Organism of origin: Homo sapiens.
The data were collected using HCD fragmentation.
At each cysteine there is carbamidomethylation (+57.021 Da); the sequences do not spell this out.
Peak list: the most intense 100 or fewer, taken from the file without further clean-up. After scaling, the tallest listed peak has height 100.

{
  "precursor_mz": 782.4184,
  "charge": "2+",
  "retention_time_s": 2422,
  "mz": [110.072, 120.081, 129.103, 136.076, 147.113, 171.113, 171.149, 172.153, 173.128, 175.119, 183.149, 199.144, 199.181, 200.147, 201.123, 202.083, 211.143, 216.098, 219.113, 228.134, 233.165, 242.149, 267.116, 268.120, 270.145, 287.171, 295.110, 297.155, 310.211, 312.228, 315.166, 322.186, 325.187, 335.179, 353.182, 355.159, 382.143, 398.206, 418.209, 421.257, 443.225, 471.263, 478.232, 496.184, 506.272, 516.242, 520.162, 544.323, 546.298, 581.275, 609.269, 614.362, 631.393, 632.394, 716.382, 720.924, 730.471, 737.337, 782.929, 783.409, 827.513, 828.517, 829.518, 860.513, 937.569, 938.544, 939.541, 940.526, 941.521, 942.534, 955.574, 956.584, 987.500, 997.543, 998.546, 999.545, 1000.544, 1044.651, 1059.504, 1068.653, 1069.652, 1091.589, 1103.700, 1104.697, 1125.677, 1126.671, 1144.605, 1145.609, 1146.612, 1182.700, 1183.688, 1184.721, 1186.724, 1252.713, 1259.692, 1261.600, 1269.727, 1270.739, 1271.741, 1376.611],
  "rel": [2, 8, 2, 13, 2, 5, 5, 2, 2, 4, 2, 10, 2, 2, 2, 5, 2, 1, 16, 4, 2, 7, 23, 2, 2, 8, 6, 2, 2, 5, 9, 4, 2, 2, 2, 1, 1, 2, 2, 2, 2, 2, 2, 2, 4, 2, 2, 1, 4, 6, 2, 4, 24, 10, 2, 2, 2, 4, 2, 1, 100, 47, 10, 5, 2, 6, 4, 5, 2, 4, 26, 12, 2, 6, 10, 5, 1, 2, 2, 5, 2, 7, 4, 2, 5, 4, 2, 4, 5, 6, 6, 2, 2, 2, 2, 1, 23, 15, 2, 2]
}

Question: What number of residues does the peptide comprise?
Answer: The peptide has 14 residues.

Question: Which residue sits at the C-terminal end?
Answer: R (arginine).

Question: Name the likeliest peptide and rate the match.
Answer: YMSGGLQPVPIVFR
Conf.: 99%
Other possibilities: none found

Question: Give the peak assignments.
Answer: imm(F) (120.08) | imm(Y) (136.08) | internal-GL (171.11) | y_1 (175.12) | internal-PI-CO (183.15) | internal-SGG (202.08) | internal-PI (211.14) | internal-GGL (228.13) | internal-LQ (242.15) | a_2 (267.12) | a_2 isotope (268.12) | b_2 (295.11) | internal-VPI (310.21) | internal-SGGL (315.17) | y_2 (322.19) | internal-QPV (325.19) | b_3 (382.14) | y_3 (421.26) | b_5 (496.18) | a_6 (581.28) | b_6 (609.27) | y_5-NH3 (614.36) | y_5 (631.39) | y_5 isotope (632.39) | b_7 (737.34) | y_7 (827.51) | y_7 isotope (828.52) | y_7 2nd isotope (829.52) | y_8-NH3 (938.54) | y_8-NH3 isotope (939.54) | y_8 (955.57) | y_8 isotope (956.58) | y_9 (1068.65) | y_9 isotope (1069.65) | y_10 (1125.68) | y_10 isotope (1126.67) | y_11 (1182.70) | y_12-NH3 (1252.71) | y_12 (1269.73) | y_12 isotope (1270.74) | y_12 2nd isotope (1271.74)

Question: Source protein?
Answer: Pyruvate dehydrogenase E1 component subunit beta, mitochondrial (PDHB, P11177), residues 132 to 145.

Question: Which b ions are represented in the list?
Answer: b2, b3, b5, b6 and b7.

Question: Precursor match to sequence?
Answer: The theoretical value, m/z 782.4212, yields a relative error of -3.6 ppm.